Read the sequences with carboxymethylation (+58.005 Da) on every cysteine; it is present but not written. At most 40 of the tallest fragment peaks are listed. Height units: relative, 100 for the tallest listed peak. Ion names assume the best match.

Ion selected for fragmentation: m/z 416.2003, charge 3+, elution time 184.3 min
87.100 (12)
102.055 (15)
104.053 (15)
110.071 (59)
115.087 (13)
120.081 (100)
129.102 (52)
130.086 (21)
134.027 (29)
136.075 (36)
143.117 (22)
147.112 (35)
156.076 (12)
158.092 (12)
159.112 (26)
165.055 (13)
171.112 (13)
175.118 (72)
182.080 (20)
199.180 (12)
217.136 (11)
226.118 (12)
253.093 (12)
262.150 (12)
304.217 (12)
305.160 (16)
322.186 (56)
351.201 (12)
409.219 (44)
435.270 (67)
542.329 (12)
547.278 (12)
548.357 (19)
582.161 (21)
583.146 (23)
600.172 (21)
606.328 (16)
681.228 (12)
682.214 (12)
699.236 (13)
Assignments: 175.12 y1, 322.19 y2, 435.27 y3, 548.36 y4, 600.17 b5, 699.24 b6, 158.09 y1-NH3, 305.16 y2-NH3, 582.16 b5-H2O, 681.23 b6-H2O, 134.03 a1, 253.09 HD internal, 102.06 imm. E, 110.07 imm. H, 120.08 imm. F
Proposed peptide: CGEHDVLIFR
Estimated probability: 99%
Precursor error: -1.7 ppm
Bond coverage: 5 of 9
Neutral mass: 1245.579 Da
Residues whose order the peaks leave open: C1-D5

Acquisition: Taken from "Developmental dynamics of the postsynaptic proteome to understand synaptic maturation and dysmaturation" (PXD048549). The study's record names Callithrix jacchus and Mus musculus. Sample details: health: normal; time: adult; extract: postsynaptic density fraction. For digestion, trypsin was used. The fragmentation method was HCD, and the measurements were made on Q Exactive HF-X.